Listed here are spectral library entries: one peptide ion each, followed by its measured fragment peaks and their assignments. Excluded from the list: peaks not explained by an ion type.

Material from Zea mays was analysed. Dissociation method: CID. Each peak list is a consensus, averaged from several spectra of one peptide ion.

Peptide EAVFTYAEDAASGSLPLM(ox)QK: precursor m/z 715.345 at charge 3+
422.2005 12% = y3,
530.2523 8% = b5-18,
548.2608 10% = b5,
568.3370 19% = y5-64,
632.3342 100% = y5,
693.3122 10% = b6-18,
711.3279 11% = b6,
745.4171 15% = y6,
764.3515 8% = b7-18,
782.3617 10% = b7,
825.4751 6% = y8-64,
832.4497 16% = y7,
889.4698 33% = y8,
911.4009 7% = b8,
976.4994 29% = y9,
1026.4272 11% = b9,
1047.5363 9% = y10,
1048.5389 9% = y10 13C,
1097.4663 9% = b10
P(correct): 0.99

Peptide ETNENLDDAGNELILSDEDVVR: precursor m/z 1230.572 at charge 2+
474.1754 12% = b4,
488.2748 10% = y4,
588.2173 17% = b5,
617.3165 16% = y5,
683.2892 12% = b6-18,
684.2757 14% = b6-17,
701.3013 31% = b6,
732.3404 34% = y6,
816.3239 17% = b7,
819.3740 89% = y7,
931.3526 18% = b8,
932.4559 100% = y8,
985.3646 11% = b9-17,
1002.3907 18% = b9,
1045.5410 28% = y9,
1059.4128 7% = b10,
1158.6238 15% = y10,
1221.5548 16% = prec-18^2,
1222.0490 34% = prec-17^2,
1302.4937 10% = b12,
1415.5785 7% = b13,
1458.7312 7% = y13,
1528.6621 8% = b14
P(correct): 0.99

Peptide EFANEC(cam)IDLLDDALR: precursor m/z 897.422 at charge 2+
249.1186 14% = a2,
277.1123 18% = b2,
348.1482 10% = b3,
359.2330 12% = y3,
444.1793 12% = b4-18,
462.1904 16% = b4,
474.2615 18% = y4,
563.2388 9% = a5,
573.2195 33% = b5-18,
574.2149 18% = b5-17,
589.2842 68% = y5,
591.2331 34% = b5,
702.3670 68% = y6,
723.8402 12% = y12^2,
733.2537 12% = b6-18,
734.2390 13% = b6-17,
751.2614 16% = b6,
759.3550 19% = y13^2,
815.4503 36% = y7,
847.3207 11% = b7-17,
864.3439 13% = b7,
888.4032 9% = prec-18^2,
888.9022 22% = prec-17^2,
930.4767 100% = y8,
961.3607 7% = b8-18,
962.3539 8% = b8-17,
979.3712 10% = b8,
1043.5555 37% = y9,
1203.5928 31% = y10,
1332.6285 11% = y11
P(correct): 0.99

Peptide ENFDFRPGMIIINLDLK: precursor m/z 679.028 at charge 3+
226.0780 7% = b2-18,
244.0875 8% = b2,
260.1910 8% = y2,
373.1440 7% = b3-18,
375.2173 6% = y3,
414.7561 8% = y7^2,
473.2065 6% = b8-18^2,
488.1690 11% = b4-18,
488.3000 10% = y4,
595.2674 6% = b10-18^2,
602.3411 56% = y5,
604.2717 8% = b10^2,
613.8532 11% = y11^2,
635.2362 5% = b5-18,
673.0146 5% = prec-18^3,
673.3435 9% = prec-17^3,
691.9030 24% = y12^2,
715.4240 100% = y6,
765.4356 42% = y13^2,
791.3353 13% = b6-18,
822.9482 57% = y14^2,
828.5066 74% = y7,
896.4815 65% = y15^2,
941.5898 18% = y8,
945.4075 19% = b8-18,
953.5039 10% = y16^2,
1076.4463 31% = b9-18,
1094.4604 8% = b9,
1189.5287 19% = b10-18,
1207.5408 7% = b10
P(correct): 0.99